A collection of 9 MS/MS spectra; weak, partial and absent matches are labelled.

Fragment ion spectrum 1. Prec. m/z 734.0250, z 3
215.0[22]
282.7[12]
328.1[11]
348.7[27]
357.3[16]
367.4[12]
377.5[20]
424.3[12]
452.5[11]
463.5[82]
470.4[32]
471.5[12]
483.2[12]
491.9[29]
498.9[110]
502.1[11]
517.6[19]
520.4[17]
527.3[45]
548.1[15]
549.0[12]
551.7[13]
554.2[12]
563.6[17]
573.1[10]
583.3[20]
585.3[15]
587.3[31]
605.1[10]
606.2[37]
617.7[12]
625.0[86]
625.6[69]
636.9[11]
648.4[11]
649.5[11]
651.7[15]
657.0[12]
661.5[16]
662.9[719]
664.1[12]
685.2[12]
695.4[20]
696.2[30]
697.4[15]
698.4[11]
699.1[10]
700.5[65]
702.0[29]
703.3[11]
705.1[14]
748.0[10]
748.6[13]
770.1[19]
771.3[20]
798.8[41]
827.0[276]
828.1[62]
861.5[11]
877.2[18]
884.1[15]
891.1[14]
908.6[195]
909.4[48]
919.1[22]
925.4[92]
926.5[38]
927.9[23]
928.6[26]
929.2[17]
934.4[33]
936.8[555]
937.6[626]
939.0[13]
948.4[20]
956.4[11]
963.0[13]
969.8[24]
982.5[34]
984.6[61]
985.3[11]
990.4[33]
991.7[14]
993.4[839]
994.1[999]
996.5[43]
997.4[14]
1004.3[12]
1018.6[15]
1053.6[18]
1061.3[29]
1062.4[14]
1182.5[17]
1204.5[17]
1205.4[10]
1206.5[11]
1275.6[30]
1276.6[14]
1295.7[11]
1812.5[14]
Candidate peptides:
1. TLLGYGYHLE(+57.02)APDQDHASR	70%
Ions assigned: 215.0 b(2); 463.5 y(8)++; 470.4 y(4); 471.5 y(4) 13C; 498.9 y(9)++; 587.3 b(6)-H2O; 606.2 y(15)+++; 625.0 y(16)+++; 662.9 y(17)+++; 696.2 y(6)-NH3; 700.5 y(18)+++; 827.0 y(14)++; 908.6 y(15)++; 925.4 y(8); 926.5 y(8) 13C; 927.9 y(16)-H2O++; 934.4 b(16)++; 936.8 y(16)++; 969.8 b(17)++; 984.6 y(17)-H2O++; 993.4 y(17)++; 996.5 y(9); 997.4 y(9) 13C; 1275.6 b(11); 1276.6 b(11) 13C

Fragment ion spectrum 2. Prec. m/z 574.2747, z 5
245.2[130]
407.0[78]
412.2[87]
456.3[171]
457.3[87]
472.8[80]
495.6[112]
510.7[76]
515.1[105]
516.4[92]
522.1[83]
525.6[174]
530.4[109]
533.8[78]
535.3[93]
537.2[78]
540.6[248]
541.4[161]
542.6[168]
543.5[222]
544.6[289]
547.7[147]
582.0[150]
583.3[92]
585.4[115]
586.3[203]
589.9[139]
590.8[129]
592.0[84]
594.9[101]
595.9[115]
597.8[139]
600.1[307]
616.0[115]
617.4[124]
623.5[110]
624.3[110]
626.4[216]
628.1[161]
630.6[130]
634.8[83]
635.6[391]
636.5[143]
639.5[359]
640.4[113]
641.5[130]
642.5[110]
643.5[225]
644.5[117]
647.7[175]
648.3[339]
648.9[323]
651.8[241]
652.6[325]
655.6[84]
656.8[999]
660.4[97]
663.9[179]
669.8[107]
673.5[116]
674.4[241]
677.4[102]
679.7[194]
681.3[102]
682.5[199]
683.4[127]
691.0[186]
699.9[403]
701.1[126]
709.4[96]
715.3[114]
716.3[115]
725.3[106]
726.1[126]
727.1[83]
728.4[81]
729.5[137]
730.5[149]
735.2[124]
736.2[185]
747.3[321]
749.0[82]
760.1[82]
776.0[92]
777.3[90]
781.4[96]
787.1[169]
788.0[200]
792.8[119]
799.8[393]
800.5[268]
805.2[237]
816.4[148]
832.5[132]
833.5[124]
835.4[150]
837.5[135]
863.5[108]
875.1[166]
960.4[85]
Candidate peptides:
1. DEYERHNSYTC(+71.04)EATHKTSTSPIVK	75%
Ions assigned: 245.2 b(2); 456.3 y(4); 533.8 b(12)+++; 537.2 b(4); 600.1 y(11)++; 635.6 y(12)++; 648.3 b(10)++; 699.9 y(13)++; 787.1 y(14)++; 799.8 b(12)++; 832.5 y(8); 835.4 b(13)++

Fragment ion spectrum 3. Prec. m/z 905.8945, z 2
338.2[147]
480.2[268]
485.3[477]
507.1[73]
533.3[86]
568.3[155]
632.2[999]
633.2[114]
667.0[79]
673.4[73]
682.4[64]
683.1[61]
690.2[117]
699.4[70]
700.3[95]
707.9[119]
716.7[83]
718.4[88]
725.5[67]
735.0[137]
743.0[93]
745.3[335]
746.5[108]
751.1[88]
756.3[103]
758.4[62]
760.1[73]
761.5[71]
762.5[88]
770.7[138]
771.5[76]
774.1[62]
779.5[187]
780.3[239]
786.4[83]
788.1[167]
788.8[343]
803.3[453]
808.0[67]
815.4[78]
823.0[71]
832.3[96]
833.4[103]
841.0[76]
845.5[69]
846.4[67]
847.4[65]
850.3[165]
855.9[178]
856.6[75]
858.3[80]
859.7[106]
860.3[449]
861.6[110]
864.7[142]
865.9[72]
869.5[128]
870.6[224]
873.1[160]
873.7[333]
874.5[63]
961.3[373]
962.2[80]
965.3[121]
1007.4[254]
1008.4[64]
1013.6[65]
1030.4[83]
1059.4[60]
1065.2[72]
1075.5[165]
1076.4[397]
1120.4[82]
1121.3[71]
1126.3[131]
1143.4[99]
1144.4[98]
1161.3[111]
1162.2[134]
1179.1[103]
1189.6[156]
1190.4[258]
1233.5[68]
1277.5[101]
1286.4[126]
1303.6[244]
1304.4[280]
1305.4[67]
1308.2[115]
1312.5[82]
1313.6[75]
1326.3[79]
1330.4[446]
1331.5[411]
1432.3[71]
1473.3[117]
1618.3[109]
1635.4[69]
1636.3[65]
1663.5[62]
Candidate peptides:
1. SFGSQNNN(+0.98)TDIM(+15.99)FYR	90%
2. SFGSQN(+0.98)NNTDIM(+15.99)FYR	5%
The doubt is over which residue is modified.
Precursor mass error: +6.4 ppm; Species: Mus musculus
Ions assigned, taking the likeliest candidate: 338.2 y(2); 485.3 y(3); 507.1 b(5); 632.2 y(4); 633.2 y(4) 13C; 716.7 y(11)++; 745.3 y(5); 788.8 y(13)++; 832.3 b(8)-H2O; 850.3 b(8); 860.3 y(6); 961.3 y(7); 962.2 y(7) 13C; 1059.4 y(8)-NH3; 1076.4 y(8); 1190.4 y(9); 1304.4 y(10); 1305.4 y(10) 13C

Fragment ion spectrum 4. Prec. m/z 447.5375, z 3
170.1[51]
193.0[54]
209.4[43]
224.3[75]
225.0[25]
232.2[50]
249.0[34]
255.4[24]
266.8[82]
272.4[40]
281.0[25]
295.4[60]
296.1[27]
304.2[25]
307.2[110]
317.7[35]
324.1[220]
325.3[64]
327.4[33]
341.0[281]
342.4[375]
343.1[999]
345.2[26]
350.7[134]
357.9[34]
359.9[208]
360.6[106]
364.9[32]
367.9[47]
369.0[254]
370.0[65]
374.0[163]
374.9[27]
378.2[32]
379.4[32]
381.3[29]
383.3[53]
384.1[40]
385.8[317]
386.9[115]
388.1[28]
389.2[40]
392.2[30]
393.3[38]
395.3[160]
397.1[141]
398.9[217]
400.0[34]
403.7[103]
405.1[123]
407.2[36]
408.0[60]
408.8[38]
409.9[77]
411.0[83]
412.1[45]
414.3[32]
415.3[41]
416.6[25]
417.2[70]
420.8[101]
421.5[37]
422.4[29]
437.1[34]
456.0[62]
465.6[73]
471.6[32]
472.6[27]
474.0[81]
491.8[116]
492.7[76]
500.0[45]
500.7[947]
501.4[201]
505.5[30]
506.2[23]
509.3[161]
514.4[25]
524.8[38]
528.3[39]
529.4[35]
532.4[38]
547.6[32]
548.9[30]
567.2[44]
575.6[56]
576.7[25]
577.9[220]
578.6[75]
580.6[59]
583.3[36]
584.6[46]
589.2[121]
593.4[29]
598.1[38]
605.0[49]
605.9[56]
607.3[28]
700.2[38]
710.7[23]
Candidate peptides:
1. WHQGNEH(+57.02)YGR	60%
2. WHQGNE(+57.02)HYGR	5%
The doubt is over which residue is modified.
Ions assigned, taking the likeliest candidate: 232.2 y(2); 324.1 b(2); 359.9 y(5)++; 385.8 y(9)+++; 395.3 y(3); 474.0 b(7)++; 509.3 b(4) or y(8)++; 577.9 y(9)++; 589.2 y(4)

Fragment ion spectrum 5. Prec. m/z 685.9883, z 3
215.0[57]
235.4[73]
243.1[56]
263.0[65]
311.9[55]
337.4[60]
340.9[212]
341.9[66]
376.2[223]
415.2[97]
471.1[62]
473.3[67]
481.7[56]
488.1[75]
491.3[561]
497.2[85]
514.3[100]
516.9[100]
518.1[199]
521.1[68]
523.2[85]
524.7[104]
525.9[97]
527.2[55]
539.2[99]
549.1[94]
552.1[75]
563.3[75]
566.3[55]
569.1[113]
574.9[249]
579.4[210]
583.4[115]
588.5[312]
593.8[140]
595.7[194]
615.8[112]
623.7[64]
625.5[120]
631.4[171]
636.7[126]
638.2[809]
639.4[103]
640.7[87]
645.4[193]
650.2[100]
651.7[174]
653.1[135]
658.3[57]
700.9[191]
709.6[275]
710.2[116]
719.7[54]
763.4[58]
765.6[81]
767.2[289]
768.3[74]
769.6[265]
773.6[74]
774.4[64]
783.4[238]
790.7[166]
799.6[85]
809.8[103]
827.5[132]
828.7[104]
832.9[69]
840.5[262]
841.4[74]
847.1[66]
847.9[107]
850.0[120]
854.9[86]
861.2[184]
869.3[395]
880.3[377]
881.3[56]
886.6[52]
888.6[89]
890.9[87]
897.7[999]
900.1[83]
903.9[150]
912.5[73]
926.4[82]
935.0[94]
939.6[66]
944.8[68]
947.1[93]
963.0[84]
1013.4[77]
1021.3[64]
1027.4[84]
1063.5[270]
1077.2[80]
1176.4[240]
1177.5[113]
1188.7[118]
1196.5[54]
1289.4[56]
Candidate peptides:
1. YVDEAH(+57.02)QYILEFDGGSR	55%
2. YVDE(+57.02)AHQYILEFDGGSR	10%
3. YVD(+57.02)EAHQYILEFDGGSR	5%
The doubt is over which residue is modified.
Ions assigned, taking the likeliest candidate: 263.0 b(2); 376.2 y(4); 473.3 y(5)-H2O; 491.3 y(5); 497.2 y(9)++; 588.5 b(9)++; 638.2 y(6); 639.4 y(6) 13C; 645.4 b(10)++; 700.9 b(11)-H2O++; 710.2 b(11)++; 767.2 y(7); 768.3 y(7) 13C; 783.4 b(12)++; 869.3 b(14)++; 880.3 y(8); 881.3 y(8) 13C; 897.7 y(15)++ or b(15)++; 947.1 y(16)++; 1063.5 b(8); 1176.4 b(9); 1177.5 b(9) 13C; 1289.4 b(10)

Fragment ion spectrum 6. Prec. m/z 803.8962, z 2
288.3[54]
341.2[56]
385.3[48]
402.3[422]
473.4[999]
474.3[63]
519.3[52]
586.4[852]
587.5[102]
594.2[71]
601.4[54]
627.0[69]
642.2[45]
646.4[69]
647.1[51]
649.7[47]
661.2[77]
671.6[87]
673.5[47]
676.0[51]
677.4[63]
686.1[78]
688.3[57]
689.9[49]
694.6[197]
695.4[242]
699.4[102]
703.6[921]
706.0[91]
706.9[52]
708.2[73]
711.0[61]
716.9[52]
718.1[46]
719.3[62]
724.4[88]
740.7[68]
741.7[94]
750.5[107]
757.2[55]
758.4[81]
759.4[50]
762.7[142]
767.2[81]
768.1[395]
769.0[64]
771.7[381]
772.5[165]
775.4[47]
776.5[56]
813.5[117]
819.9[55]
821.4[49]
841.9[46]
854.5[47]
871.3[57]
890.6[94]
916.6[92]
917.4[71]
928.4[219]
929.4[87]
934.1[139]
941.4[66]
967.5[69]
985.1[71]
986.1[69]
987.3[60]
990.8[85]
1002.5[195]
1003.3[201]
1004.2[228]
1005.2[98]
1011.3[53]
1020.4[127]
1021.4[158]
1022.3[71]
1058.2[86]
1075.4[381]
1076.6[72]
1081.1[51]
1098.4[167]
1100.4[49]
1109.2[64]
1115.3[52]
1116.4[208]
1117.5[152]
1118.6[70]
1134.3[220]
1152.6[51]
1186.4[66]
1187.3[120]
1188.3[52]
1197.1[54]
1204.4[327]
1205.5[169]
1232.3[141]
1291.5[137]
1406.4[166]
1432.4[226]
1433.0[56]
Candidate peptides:
1. SLN(+0.98)SEM(+15.99)DNILANLR	95%
Precursor mass error: +6.8 ppm; Species: Mus musculus
Ions assigned: 402.3 y(3); 473.4 y(4); 474.3 y(4) 13C; 586.4 y(5); 587.5 y(5) 13C; 661.2 b(6)-H2O; 699.4 y(6); 703.6 y(12)++; 813.5 y(7); 928.4 y(8); 929.4 y(8) 13C; 1003.3 b(9)-H2O; 1004.2 b(9)-NH3; 1005.2 b(9)-NH3 13C; 1021.4 b(9); 1022.3 b(9) 13C; 1075.4 y(9); 1116.4 b(10)-H2O; 1117.5 b(10)-H2O 13C; 1134.3 b(10); 1186.4 y(10)-H2O; 1187.3 b(11)-H2O or y(10)-NH3; 1204.4 y(10); 1291.5 y(11); 1406.4 y(12); 1432.4 b(13)

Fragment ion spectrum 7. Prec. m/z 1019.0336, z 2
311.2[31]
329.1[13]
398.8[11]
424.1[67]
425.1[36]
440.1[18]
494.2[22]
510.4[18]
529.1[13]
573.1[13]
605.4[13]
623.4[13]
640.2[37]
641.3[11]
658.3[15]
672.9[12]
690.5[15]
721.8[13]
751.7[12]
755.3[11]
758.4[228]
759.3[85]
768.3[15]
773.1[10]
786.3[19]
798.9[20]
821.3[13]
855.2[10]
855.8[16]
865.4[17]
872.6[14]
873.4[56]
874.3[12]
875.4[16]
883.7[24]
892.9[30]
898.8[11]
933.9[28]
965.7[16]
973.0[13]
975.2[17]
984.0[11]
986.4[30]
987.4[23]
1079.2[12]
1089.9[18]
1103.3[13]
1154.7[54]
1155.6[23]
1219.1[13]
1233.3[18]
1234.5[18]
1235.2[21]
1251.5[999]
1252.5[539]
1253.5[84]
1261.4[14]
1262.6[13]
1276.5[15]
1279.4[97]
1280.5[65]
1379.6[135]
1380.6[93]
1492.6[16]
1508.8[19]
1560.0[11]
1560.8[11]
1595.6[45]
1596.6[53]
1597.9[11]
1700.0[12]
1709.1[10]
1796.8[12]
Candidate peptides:
1. (+57.02)-LASLSEKPPAIDWAYYR	85%
Precursor mass error: +7.8 ppm; Species: Mus musculus
Ions assigned: 311.2 b(3)-H2O; 424.1 b(4)-H2O; 640.2 b(6)-H2O; 641.3 b(6)-H2O 13C; 758.4 y(5); 759.3 y(5) 13C; 873.4 y(6); 874.3 y(6) 13C; 933.9 y(16)++; 986.4 y(7); 987.4 y(7) 13C; 1154.7 y(9); 1155.6 y(9) 13C; 1251.5 y(10); 1252.5 y(10) 13C; 1279.4 b(12); 1280.5 b(12) 13C; 1379.6 y(11); 1380.6 y(11) 13C; 1595.6 y(13); 1596.6 y(13) 13C

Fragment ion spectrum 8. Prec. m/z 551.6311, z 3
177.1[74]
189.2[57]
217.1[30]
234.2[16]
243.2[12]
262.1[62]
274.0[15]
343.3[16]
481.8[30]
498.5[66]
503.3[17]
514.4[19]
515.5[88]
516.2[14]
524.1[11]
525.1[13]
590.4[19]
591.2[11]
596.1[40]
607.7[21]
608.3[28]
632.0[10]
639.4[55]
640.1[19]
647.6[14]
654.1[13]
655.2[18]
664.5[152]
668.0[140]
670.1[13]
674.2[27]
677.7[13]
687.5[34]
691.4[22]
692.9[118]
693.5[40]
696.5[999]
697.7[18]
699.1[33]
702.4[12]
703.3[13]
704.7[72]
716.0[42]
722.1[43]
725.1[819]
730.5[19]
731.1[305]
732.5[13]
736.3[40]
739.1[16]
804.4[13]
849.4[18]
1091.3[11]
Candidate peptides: unidentified

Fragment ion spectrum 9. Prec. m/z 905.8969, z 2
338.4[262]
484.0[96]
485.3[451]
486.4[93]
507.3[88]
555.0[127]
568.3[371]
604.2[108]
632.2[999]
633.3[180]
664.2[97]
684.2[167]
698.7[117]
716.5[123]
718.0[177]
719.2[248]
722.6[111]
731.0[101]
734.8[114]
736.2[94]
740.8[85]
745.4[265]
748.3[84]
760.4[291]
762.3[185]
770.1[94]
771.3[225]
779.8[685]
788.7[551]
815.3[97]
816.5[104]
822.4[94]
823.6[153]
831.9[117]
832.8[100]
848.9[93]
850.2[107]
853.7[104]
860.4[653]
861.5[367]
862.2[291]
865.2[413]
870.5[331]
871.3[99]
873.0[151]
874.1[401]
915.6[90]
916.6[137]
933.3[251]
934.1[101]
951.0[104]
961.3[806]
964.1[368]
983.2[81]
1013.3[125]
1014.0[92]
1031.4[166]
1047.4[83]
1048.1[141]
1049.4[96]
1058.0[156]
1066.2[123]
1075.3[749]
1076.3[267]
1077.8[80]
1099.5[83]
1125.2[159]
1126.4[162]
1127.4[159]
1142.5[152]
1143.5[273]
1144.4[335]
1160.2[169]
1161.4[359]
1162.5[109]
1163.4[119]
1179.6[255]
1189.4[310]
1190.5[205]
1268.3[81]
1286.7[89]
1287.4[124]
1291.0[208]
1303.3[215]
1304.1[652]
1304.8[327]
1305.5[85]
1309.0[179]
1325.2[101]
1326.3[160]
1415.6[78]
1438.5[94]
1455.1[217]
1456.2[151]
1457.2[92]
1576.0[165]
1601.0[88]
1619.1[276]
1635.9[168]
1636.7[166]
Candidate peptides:
1. SFGSQNN(+0.98)NTDIM(+15.99)FYR	75%
2. SFGSQN(+0.98)NNTDIM(+15.99)FYR	20%
The doubt is over which residue is modified.
Species: Mus musculus
Ions assigned, taking the likeliest candidate: 485.3 y(3); 486.4 y(3) 13C; 507.3 b(5); 604.2 b(6)-NH3; 632.2 y(4); 633.3 y(4) 13C; 719.2 b(7)-NH3; 736.2 b(7); 745.4 y(5); 760.4 y(12)++; 788.7 y(13)++; 850.2 b(8); 860.4 y(6); 861.5 y(6) 13C; 933.3 b(9)-H2O; 934.1 b(9)-H2O 13C; 961.3 y(7); 1066.2 b(10); 1075.3 y(8); 1076.3 y(8) 13C; 1161.4 b(11)-H2O; 1179.6 b(11); 1304.8 y(10); 1326.3 b(12); 1415.6 y(11)-NH3

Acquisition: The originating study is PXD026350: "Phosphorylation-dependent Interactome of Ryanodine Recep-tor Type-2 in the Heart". Organism(s): Mus musculus. Recorded for this sample: material: heart ventricle lysate. Enzyme: trypsin. MS2 spectra: CID, acquired on LTQ Orbitrap Discovery. Fragment masses are of low resolution, good to about 0.5 m/z.